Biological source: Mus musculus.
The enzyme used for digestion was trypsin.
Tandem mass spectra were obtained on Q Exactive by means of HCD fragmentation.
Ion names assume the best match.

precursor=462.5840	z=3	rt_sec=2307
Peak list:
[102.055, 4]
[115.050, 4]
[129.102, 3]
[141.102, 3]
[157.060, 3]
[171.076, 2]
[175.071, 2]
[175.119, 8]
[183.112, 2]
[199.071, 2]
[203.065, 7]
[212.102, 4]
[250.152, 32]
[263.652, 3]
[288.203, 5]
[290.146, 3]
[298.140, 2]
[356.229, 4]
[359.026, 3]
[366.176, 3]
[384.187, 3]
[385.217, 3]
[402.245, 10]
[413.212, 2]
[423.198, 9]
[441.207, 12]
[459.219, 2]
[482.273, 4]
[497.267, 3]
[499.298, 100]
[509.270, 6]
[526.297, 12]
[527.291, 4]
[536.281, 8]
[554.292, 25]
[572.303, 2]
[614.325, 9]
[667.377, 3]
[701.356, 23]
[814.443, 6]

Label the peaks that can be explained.
- 175.12: y1+ +R
- 288.20: y2+ +I
- 402.25: y3+ +N
- 499.30: y4+ +P
- 250.15: y4++
- 614.33: y5+ +D
- 701.36: y6+ +S
- 814.44: y7+ +L
- 459.22: b3+ +ESK[GG]
- 572.30: b4+ +I
- 385.22: y3-NH3+
- 482.27: y4-NH3+
- 199.07: b2-H2O+
- 441.21: b3-H2O+
- 554.29: b4-H2O+
- 667.38: b5-H2O+
- 102.06: a1+
- 175.07: internal-SD-CO
- 203.07: internal-SD
- 212.10: internal-PN
- 356.23: internal-K[GG]I

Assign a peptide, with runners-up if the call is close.
ESK[GG]ILSDPNIR - 0.99

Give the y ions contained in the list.
y1, y2, y3, y4, y5, y6 and y7.

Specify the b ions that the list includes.
b3 and b4.

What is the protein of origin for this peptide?
E3 ubiquitin-protein ligase RNF213 (Rnf213, E9Q555), residues 4352 to 4362; it is shared, with other genes numbering 1.